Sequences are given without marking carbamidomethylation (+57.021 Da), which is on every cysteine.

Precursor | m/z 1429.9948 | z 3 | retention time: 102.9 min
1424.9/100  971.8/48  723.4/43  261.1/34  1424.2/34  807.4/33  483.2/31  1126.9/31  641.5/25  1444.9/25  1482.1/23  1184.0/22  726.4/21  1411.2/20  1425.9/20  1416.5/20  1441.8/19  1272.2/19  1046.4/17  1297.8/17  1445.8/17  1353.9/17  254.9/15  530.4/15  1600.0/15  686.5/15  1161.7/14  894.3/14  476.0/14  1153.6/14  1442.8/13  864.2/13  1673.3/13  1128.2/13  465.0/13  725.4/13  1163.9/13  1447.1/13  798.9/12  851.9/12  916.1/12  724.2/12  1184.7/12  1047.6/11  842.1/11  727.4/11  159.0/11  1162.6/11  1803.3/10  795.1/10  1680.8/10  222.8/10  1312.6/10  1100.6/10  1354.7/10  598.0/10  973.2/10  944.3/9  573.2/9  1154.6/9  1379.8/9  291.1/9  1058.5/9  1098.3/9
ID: IGGGTNWGWYAYDPGTNLIYFGTGNPAPWNETMRPGDNK
How sure: 90%
Modifications: none | Elemental formula: C195H271N51O58S | Calculated mass: 4286.9545 Da | Bonds covered: 11 of 38 | Observed mass: 4286.963 Da
Explained peaks:
971.8 → y18^2+
261.1 → y2
807.4 → y14^2+
483.2 → b6-NH3
1126.9 → y20^2+
1444.9 → y12
1482.1 → y27^2+
726.4 → b8-NH3
1441.8 → b13
1445.8 → y12 isotope
530.4 → y5
686.5 → y6 or b7
1161.7 → y10
1442.8 → b13 isotope
864.2 → y15^2+
725.4 → b8-H2O
727.4 → b8-NH3 isotope
159.0 → immonium W
1162.6 → y10 isotope
1100.6 → b20^2+

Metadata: Sampled organism(s): Methylorubrum extorquens PA1. Conditions of this sample: strain: PA1; material: bacterial cells. Protein cleavage by trypsin. MS/MS on Orbitrap Fusion, fragmentation by HCD. Fragment m/z values are accurate only to about 0.5.